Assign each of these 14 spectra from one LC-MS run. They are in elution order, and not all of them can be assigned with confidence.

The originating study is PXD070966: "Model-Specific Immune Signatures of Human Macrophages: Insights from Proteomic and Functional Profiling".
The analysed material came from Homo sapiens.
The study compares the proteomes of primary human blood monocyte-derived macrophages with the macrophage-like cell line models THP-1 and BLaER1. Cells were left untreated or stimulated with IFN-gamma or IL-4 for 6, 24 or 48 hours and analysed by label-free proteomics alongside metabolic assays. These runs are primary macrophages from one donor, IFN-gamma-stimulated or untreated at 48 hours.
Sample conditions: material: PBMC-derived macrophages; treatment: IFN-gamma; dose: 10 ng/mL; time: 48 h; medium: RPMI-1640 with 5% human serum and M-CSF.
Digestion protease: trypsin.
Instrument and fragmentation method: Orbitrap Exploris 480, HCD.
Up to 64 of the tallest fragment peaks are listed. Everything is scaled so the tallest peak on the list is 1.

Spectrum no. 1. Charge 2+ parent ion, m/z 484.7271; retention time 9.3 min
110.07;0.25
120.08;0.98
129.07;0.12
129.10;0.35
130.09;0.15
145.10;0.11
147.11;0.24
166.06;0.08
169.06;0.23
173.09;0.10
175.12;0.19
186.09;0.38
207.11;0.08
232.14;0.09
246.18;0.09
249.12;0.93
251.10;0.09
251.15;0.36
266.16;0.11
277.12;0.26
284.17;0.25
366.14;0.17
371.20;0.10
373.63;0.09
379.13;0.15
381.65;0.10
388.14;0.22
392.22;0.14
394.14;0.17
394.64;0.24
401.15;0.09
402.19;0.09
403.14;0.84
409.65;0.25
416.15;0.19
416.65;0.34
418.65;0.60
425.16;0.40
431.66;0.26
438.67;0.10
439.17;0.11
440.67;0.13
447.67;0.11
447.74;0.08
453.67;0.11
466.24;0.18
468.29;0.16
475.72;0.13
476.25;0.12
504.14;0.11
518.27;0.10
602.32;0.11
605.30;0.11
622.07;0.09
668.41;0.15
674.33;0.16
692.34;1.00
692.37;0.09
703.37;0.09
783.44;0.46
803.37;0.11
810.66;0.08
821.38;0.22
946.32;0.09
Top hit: FESSFSHK [almost certain, 99%]
Modifications: none; Formula: C44H61N11O14; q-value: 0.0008; Measured neutral mass: 967.440 Da; Order taken from the database: none
Peak identities: y6 692.34, Imm-F 120.08, a2 249.12, y1-H2O 129.10, b2 277.12, Imm-H 110.07, y2 284.17, y1 147.11, y7 821.38, y6-H2O 674.33, y1-NH3 130.09, prec-H2O^2+ 475.72, y2-H2O 266.16, y5 605.30, y7-H2O 803.37, y4 518.27, y3 371.20, y7-H2O^2+ 402.19

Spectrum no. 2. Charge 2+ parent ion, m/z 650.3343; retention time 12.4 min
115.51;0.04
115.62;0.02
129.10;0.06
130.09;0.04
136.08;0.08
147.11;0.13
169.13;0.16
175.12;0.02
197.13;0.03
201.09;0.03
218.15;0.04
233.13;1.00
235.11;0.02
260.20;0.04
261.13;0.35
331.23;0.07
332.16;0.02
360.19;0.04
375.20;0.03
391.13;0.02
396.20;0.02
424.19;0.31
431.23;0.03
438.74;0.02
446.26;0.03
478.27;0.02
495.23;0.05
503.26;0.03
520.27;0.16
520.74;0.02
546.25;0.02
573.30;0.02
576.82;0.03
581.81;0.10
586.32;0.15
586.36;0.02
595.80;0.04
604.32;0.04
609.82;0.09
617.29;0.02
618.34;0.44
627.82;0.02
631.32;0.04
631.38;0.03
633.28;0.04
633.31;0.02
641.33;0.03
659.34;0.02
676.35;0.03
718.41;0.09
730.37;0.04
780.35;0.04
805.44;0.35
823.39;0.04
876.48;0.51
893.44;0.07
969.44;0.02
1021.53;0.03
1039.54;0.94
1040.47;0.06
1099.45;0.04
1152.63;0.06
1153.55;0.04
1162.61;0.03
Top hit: M[Oxidation]IYASSK[Carbamidomethyl]DAIK [more likely than not, 75%]
Measured neutral mass: 1298.654 Da
Peak identities: a2 233.13, y9 1039.54, y8 876.48, prec-CH4SO^2+ 618.34, b2 261.13, y7 805.44, b3 424.19, y9^2+ 520.27, y1 147.11, y6 718.41, Imm-Y 136.08, y3 331.23, y1-H2O 129.10, b9 1040.47, y10 1152.63, b4 495.23, y2 260.20, b3-CH4SO 360.19, b10 1153.55, y1-NH3 130.09, y4 446.26, y9-H2O 1021.53, y5 631.38, b4-CH4SO 431.23, prec-H2O^2+ 641.33, y10^2+ 576.82, b2-CH4SO 197.13, y8^2+ 438.74, b8 969.44, a3 396.20, internal YA 235.11, b9^2+ 520.74

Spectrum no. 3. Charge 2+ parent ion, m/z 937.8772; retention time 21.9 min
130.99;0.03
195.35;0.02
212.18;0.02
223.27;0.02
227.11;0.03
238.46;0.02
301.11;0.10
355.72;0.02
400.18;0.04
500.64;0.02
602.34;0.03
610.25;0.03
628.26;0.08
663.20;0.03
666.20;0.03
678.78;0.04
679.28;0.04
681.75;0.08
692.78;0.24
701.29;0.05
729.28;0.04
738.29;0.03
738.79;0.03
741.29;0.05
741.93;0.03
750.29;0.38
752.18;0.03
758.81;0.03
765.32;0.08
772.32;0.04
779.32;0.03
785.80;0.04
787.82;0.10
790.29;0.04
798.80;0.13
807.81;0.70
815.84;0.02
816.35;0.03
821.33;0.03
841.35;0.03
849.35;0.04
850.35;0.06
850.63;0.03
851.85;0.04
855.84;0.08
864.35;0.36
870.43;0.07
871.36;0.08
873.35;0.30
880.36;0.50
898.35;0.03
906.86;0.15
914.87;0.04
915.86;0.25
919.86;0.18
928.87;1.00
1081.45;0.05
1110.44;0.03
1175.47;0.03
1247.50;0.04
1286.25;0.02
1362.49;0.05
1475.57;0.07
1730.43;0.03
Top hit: DGQVINETSQHHDDLE, carrying a calcium ion in place of two protons (+37.947 Da) at an undetermined site [highly likely, 90%]
Measured neutral mass: 1873.740 Da
Peak identities: prec-H2O^2+ 928.87, b14^2+ 807.81, y15^2+ 880.36, b13^2+ 750.29, b15^2+ 864.35, b12^2+ 692.78, b14-H2O^2+ 798.80, y13^2+ 787.82, b3 301.11, y6 765.32, b15-NH3^2+ 855.84, y11^2+ 681.75, y5 628.26, y15-H2O^2+ 871.36, y12 1475.57, b13-H2O^2+ 741.29, y9 1081.45, y11 1362.49, b11 1247.50, y14^2+ 851.85, b4 400.18, y12-H2O^2+ 729.28, b10 1110.44, y5-H2O 610.25, y12^2+ iso1 738.79, y12^2+ 738.29

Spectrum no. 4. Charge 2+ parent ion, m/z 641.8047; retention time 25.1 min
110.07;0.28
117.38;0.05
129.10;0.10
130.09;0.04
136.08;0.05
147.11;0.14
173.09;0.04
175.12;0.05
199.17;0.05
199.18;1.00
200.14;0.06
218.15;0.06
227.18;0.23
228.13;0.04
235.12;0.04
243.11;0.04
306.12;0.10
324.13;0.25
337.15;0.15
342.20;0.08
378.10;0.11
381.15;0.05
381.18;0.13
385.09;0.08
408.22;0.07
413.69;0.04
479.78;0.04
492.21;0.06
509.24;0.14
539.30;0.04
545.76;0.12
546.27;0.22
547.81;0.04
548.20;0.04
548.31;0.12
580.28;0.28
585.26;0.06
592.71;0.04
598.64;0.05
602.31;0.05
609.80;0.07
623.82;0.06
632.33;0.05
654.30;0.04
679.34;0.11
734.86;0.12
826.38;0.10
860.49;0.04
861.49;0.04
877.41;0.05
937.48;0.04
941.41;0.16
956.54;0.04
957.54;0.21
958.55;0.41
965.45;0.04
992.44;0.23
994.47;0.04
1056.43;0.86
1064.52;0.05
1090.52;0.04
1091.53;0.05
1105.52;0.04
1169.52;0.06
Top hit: LIDDM[Oxidation]VAQAM[Dioxidation]K [highly likely, 85%]
Modifications: oxidation on M5 and dioxidation on M10; Formula: C52H91N13O20S2; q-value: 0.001; Measured neutral mass: 1281.595 Da; Order taken from the database: A9-M10
Peak identities: a2 199.18, y9 1056.43, y5 580.28, b2 227.18, y9-CH4SO 992.44, y8 941.41, y4 509.24, y1 147.11, y3 381.18, y6 679.34, internal DDM[Oxidation] 378.10, y1-H2O 129.10, y7 826.38, b3 342.20, prec-CH4SO^2+ 609.80, y10 1169.52, y10^2+ 585.26, y4-NH3 492.21, y8-CH4SO 877.41, y1-NH3 130.09, y7^2+ 413.69, y10-CH4SO 1105.52

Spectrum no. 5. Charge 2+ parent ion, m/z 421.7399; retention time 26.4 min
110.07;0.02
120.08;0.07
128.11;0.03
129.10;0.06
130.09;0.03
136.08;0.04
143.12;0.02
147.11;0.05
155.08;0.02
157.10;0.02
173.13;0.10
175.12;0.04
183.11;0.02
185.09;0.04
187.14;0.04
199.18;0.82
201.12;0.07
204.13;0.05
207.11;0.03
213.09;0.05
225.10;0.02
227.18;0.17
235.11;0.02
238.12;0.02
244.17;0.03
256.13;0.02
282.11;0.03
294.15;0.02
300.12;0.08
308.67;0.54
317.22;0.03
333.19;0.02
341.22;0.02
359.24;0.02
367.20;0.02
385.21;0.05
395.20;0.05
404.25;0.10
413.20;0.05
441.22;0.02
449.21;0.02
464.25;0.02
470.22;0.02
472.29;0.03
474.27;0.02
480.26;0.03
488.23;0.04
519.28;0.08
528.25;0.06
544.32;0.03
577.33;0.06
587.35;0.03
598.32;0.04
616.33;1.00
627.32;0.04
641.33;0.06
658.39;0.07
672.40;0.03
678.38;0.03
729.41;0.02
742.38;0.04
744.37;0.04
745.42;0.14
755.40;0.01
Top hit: PSALDAIR [highly likely, 90%]
Modifications: none; Formula: C36H63N11O12; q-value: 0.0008; Measured neutral mass: 841.465 Da; Order taken from the database: A6-I7
Peak identities: y7 745.42, y6 658.39, b2 185.09, y1 175.12, y5 587.35, a2 157.10, y3 359.24, b3 256.13, y4 474.27, b3-H2O 238.12

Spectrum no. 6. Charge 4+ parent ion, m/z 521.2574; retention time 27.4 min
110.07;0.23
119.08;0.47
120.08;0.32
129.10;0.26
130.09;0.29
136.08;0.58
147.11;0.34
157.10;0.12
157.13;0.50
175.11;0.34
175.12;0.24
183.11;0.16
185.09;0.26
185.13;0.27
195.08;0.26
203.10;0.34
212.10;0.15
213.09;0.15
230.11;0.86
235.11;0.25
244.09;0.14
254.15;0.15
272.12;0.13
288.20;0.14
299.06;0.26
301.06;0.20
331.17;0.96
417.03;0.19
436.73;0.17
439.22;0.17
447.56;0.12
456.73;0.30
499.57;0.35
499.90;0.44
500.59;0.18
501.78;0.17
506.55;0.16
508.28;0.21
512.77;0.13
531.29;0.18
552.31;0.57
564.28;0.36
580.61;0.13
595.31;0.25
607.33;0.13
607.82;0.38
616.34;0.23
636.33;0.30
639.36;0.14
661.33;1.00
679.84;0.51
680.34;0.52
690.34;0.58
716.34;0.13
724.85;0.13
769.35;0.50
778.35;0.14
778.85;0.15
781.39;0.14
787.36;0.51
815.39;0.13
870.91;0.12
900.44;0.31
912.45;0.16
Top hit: TQIAIC[Carbamidomethyl]P[Oxidation]NNHEVHIYEK [less likely, 15%] or TQIAIC[Carbamidomethyl]PNNHEVH[Oxidation]IYEK [less likely, 10%] or TQIAIC[Carbamidomethyl]PNNH[Oxidation]EVHIYEK [less likely, 10%]
Localization is not certain.
Measured neutral mass: 2081.000 Da
Peak identities, taking the likeliest candidate: b2 230.11, Imm-Y 136.08, y4 552.31, y12-H2O^2+ 769.35, y1 147.11, y7-NH3 900.44, y1-NH3 130.09, y1-H2O 129.10, Imm-H 110.07, y3 439.22, y12^2+ iso1 778.85, b2-NH3 213.09, b2-H2O 212.10, y12^2+ 778.35, y14^3+ 580.61

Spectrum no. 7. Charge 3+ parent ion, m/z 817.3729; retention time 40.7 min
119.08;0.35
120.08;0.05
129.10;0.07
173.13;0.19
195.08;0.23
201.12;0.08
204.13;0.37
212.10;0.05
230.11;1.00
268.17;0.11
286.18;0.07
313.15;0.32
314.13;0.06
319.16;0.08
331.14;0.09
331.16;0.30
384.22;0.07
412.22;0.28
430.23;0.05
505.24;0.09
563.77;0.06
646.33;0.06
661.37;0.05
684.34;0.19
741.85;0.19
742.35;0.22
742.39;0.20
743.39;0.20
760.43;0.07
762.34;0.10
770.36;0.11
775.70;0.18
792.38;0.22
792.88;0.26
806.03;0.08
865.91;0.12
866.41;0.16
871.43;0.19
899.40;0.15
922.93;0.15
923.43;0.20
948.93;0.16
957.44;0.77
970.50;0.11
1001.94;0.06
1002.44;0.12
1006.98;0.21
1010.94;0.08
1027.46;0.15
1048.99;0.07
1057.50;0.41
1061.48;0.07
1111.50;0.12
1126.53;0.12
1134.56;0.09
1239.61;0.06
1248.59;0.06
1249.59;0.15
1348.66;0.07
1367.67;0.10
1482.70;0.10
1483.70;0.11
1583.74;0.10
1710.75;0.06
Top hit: no reliable match
Measured neutral mass: 2449.097 Da

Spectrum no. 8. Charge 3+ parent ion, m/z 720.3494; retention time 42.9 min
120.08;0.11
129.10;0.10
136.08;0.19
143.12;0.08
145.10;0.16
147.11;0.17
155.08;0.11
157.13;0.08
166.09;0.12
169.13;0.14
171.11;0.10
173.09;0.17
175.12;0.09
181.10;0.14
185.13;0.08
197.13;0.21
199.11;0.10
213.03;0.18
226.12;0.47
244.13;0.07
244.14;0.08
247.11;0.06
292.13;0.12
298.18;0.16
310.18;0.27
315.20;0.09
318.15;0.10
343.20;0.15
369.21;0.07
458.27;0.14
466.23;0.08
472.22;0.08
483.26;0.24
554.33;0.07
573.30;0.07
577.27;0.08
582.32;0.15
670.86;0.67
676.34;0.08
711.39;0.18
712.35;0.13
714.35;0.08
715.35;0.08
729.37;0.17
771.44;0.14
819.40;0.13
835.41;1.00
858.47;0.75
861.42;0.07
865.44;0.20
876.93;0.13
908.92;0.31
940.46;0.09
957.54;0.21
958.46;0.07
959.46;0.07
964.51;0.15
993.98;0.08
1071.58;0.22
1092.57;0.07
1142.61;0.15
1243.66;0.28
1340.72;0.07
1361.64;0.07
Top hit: ATAVM[Oxidation]PDGQFK[Carbamidomethyl]DISLSDYK [more likely than not, 70%]
Measured neutral mass: 2158.026 Da
Peak identities: y14^2+ 835.41, b3-H2O 226.12, y15^2+ 908.92, y2 310.18, Imm-Y 136.08, y12^2+ 729.37, b2 173.09, y1 147.11, a2 145.10, b4 343.20, y15-CH4SO^2+ 876.93, y6 712.35, b2-H2O 155.08, Imm-F 120.08, internal AVM[Oxidation] 318.15, y1-H2O 129.10, a4 315.20, y8 940.46, prec-H2O^3+ 714.35, b5-H2O 472.22, y17^2+ 993.98, b3 244.13, y16^2+ 958.46

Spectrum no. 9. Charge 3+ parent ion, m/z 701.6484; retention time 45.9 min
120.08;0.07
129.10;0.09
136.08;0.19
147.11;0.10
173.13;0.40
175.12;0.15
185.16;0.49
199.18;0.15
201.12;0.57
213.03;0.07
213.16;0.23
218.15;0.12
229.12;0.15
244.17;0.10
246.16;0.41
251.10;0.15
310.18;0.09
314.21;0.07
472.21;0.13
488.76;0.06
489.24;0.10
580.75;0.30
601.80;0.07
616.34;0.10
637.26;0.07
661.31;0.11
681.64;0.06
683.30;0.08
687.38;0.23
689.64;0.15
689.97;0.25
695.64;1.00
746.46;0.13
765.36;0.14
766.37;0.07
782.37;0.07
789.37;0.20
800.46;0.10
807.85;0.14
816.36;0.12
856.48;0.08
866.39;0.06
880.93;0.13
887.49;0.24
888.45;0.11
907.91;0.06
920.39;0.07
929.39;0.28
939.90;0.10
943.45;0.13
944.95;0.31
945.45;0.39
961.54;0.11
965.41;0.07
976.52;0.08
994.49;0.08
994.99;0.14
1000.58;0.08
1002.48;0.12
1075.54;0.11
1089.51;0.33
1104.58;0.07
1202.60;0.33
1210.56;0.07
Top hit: RAEDGSVIDYELIDQDAR plus a calcium ion in place of two protons (+37.947 Da), site not determined [about even, 40%]
Measured neutral mass: 2101.923 Da
Peak identities: prec-H2O^3+ 695.64, y2 246.16, y9^2+ 580.75, b16^2+ 929.39, Imm-Y 136.08, y1 175.12, b14^2+ 807.85, b4 472.21, b9 943.45, y14^2+ 816.36, y4 489.24, b16-H2O^2+ 920.39, b11^2+ 637.26

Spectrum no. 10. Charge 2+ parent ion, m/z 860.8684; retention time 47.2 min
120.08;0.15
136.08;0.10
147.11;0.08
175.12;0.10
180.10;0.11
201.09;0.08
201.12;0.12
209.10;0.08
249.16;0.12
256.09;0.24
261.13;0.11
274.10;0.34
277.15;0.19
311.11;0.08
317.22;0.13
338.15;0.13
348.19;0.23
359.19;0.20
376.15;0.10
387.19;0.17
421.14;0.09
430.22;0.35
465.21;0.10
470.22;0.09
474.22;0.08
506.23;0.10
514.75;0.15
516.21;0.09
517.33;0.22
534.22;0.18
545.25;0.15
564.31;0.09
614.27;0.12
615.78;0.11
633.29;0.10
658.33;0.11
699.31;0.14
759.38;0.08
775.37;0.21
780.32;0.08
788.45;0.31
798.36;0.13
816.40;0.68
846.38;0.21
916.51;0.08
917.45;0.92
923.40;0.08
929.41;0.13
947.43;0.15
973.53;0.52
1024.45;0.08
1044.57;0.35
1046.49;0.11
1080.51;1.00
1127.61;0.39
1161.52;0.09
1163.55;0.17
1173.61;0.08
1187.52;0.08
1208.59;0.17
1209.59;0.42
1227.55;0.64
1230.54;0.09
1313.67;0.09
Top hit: GTDIM[Oxidation]YTGTLDC[Carbamidomethyl]W[Oxidation]R [less likely, 35%]
Measured neutral mass: 1719.722 Da
Peak identities: b3 274.10, b3-H2O 256.09, a4 359.19, b5 534.22, b4 387.19, a5 506.23, Imm-Y 136.08, b6-CH4SO 633.29, y1 175.12, b5-CH4SO 470.22, b5-H2O 516.21, b7-H2O 780.32, y9 1187.52, y7 923.40, y8 1024.45

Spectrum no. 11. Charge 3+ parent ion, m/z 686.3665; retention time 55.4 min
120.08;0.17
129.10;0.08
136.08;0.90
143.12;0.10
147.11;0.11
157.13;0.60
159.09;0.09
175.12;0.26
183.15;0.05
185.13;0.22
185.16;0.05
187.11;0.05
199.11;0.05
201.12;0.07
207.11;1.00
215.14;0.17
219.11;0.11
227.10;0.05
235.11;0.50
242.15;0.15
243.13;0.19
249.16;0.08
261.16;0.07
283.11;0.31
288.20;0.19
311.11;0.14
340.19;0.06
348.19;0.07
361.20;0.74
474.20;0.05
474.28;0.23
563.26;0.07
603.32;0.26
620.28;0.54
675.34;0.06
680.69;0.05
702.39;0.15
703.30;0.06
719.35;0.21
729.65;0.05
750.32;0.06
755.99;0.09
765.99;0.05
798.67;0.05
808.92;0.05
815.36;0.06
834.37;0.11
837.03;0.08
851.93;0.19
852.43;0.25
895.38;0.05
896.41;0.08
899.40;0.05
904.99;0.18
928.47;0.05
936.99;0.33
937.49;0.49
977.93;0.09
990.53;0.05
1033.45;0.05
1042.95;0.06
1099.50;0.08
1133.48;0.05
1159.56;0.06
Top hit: AIGISNFNHLQVEM[Oxidation]ILNK [more likely than not, 75%]
Measured neutral mass: 2056.078 Da
Peak identities: a2 157.13, y16^2+ iso1 937.49, y16^2+ 936.99, y14^2+ iso1 852.43, b2 185.13, y14^2+ 851.93, y16-CH4SO^2+ 904.99, Imm-F 120.08, b3 242.15, y1 147.11, y1-H2O 129.10, y2 261.16, y16-NH3^2+ 928.47, prec-NH3^3+ 680.69, y8 990.53

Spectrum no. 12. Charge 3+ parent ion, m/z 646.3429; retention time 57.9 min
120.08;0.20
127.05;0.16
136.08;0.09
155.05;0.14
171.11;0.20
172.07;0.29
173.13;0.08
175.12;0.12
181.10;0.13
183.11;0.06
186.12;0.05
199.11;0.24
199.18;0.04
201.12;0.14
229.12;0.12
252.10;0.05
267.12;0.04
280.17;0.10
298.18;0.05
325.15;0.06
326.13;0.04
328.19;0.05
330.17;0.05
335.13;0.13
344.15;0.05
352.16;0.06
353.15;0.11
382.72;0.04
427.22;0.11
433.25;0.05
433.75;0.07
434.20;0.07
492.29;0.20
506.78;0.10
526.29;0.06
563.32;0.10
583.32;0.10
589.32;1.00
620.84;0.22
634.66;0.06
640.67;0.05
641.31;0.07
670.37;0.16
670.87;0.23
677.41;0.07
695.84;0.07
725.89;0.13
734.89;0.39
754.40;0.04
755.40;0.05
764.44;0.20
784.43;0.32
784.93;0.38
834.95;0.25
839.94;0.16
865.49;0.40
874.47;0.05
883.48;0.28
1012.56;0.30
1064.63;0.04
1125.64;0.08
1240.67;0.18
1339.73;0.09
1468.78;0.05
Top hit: GNPTVEVDLFTSK[Carbamidomethyl]GLFR [more likely than not, 75%]
Measured neutral mass: 1936.007 Da
Peak identities: y15^3+ 589.32, y7 865.49, y12^2+ 734.89, y13^2+ iso1 784.93, y13^2+ 784.43, y8 1012.56, b2 172.07, y15^2+ 883.48, y14^2+ 834.95, internal PT 199.11, y11^2+ iso1 670.87, y10^2+ 620.84, y6 764.44, internal GL 171.11, Imm-F 120.08, y4 492.29, y10 1240.67, y11^2+ 670.37, internal TV 201.12, b2-NH3 155.05, internal PT-H2O 181.10, y12-H2O^2+ 725.89, internal VE 229.12, y1 175.12, b4-NH3 353.15, internal PTVE 427.22, internal PTV-H2O 280.17, y8^2+ 506.78, y9^2+ 563.32, y11 1339.73, y9 1125.64, internal TV-CO 173.13, internal PTVEVD 641.31, y5 677.41, internal TV-H2O 183.11, internal PTVEV 526.29, b4-H2O 352.16, y12 1468.78, internal EVD 344.15, internal TVE 330.17, internal VEV 328.19, prec-NH3^3+ 640.67, y15-H2O^2+ 874.47, y7^2+ 433.25, internal PTV 298.18, b3-NH3 252.10, internal EVD-H2O 326.13, y6^2+ 382.72

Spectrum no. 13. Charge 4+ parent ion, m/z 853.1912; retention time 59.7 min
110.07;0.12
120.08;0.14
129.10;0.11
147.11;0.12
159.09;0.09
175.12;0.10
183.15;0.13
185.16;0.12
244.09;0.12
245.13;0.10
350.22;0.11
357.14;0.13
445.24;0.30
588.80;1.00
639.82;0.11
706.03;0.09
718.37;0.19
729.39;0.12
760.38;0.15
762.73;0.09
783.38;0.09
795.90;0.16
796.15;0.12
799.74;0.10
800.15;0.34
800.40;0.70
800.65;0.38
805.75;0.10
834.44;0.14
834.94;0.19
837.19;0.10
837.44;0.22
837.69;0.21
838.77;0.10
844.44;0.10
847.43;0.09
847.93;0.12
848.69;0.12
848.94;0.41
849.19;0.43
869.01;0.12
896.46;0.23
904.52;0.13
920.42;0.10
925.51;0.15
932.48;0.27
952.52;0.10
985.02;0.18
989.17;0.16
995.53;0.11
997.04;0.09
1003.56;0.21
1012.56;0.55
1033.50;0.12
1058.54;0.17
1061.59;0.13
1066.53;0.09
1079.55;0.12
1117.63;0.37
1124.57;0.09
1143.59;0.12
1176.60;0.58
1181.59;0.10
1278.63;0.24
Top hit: VIHDNFGIVEGLM[Oxidation]TTVHAITATQK[Carbamidomethyl]TVDGPSGK [less likely, 30%] or VIHDNFGIVEGLM[Oxidation]TTVH[Carbamidomethyl]AITATQKTVDGPSGK [less likely, 5%]
Localization is not certain.
Measured neutral mass: 3408.736 Da
Peak identities, taking the likeliest candidate: y30^4+ iso1 800.40, prec-NH3^4+ iso1 849.19, prec-NH3^4+ 848.94, y30^4+ iso2 800.65, y30^4+ 800.15, y5 445.24, b8 896.46, prec-CH4SO^4+ iso1 837.44, prec-CH4SO^4+ iso2 837.69, y16^2+ iso1 834.94, y19^2+ 985.02, y20^2+ 1058.54, b27^3+ 989.17, y8 760.38, y16^2+ 834.44, Imm-F 120.08, internal DGPS 357.14, y22^2+ 1143.59, Imm-H 110.07, a2 185.16, prec-H2O^4+ 848.69, y1 147.11, b9 995.53, b3 350.22, y1-H2O 129.10, b11 1181.59, prec-CH4SO^4+ 837.19, y24^3+ 838.77, y23^3+ 805.75, y22^3+ 762.73, b10 1124.57, b7 783.38, y30^3+ 1066.53, y20^3+ 706.03

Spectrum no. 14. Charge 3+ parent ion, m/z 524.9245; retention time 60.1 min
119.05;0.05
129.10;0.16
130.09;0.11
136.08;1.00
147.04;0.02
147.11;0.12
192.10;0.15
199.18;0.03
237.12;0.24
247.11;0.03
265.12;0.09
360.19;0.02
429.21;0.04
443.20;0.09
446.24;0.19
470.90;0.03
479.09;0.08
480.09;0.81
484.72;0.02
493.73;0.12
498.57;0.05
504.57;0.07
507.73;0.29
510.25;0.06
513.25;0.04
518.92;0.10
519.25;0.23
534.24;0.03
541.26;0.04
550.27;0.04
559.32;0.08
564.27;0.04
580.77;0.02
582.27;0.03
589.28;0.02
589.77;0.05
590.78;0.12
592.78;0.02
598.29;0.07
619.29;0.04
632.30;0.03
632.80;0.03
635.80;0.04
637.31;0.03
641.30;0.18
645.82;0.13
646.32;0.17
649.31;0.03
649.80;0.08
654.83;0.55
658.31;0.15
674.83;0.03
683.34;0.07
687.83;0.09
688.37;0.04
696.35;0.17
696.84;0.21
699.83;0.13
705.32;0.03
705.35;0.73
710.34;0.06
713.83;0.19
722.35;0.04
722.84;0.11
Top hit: YTLNILEEIGGGQK with a calcium ion in place of two protons (+37.947 Da); the site is not settled [highly likely, 90%]
Measured neutral mass: 1571.752 Da
Peak identities: Imm-Y 136.08, y13^2+ 705.35, y12^2+ 654.83, a2 237.12, prec-NH3^3+ 519.25, y13-NH3^2+ 696.84, y5 446.24, y12-NH3^2+ 646.32, y13-H2O^2+ 696.35, y1-H2O 129.10, y12-H2O^2+ 645.82, y1 147.11, y1-NH3 130.09, prec-H2O^3+ 518.92, b2 265.12, y6 559.32, y11^2+ 598.29, y11-NH3^2+ 589.77, y5-NH3 429.21, y10^2+ 541.26, y7 688.37, b2-H2O 247.11, y11-H2O^2+ 589.28, y9^2+ 484.72, b3-H2O 360.19